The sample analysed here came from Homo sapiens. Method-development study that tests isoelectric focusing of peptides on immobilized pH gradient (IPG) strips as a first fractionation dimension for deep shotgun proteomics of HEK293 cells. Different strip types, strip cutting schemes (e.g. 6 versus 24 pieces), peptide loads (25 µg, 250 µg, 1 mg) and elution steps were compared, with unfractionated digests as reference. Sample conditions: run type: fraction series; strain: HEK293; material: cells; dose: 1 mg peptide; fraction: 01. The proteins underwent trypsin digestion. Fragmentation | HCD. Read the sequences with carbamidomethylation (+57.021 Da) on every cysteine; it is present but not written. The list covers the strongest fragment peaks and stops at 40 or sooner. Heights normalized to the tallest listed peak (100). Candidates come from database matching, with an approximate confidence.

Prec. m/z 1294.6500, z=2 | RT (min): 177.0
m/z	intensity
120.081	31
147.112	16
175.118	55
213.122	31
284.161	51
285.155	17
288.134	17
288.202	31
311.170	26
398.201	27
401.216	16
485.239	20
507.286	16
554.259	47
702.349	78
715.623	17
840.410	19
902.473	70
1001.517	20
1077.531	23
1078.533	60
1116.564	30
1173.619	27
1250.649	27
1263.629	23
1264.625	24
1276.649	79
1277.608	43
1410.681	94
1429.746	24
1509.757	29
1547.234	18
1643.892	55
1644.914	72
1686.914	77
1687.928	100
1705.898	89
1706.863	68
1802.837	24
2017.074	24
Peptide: (+43.01)-AVANSSPVNPVVFFDVSIGGQEVGR
Posterior probability: 0.90
Modifications: carbamylation on the N-terminus
Calculated mass: 2587.3031 Da
Bond coverage: 9 of 24
From protein: Peptidyl-prolyl cis-trans isomerase H (PPIH, O43447)
Protein positions: 2-26
Protein's organism: Homo sapiens
Order not fixed by the main ion series: A1-A3, N4-N9, P10-V11, D15-V16, S17-I18, G19-G24
Assigned peaks: 175.118 is y(1) +R | 702.349 is y(7) | 902.473 is y(9) +SI | 1116.564 is y(11) +DV | 1263.629 is y(12) +F | 1410.681 is y(13) +F | 1509.757 is y(14) +V | 1705.898 is y(16) +PV | 285.155 is b(3) +(+43.01)-AVA | 284.161 is int SPV | 311.170 is int PVN | 398.201 is int SPVN | 120.081 is imm F | 1264.625 is y(12) isotope